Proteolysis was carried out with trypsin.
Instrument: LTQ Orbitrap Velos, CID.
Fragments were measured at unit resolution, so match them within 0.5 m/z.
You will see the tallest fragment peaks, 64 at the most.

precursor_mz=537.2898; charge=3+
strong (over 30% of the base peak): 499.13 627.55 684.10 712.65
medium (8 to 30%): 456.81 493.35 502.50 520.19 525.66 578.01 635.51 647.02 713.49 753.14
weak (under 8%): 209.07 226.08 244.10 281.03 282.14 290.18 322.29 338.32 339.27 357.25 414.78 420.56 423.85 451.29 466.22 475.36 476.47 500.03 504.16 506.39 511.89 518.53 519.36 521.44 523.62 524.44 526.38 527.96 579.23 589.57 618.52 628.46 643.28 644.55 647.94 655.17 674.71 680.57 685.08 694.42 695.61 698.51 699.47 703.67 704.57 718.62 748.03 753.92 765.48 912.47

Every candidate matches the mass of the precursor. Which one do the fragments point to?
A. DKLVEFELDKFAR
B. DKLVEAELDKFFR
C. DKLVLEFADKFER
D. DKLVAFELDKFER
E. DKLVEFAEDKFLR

DKLVLEFADKFER (C). b and y ions matched in the spectrum: 8 for A, 10 for B, 17 for C, 13 for D and 10 for E.

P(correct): 0.99
Marked peaks:
- b2, 244.10
- b3, 357.25
- y3, 451.29
- y7++, 456.81
- y12+++, 499.13
- y9++, 578.01
- y10++, 627.55
- y11++, 684.10
- y5, 694.42
- b6, 698.51
- y12++, 748.03
- y6, 765.48
- y7, 912.47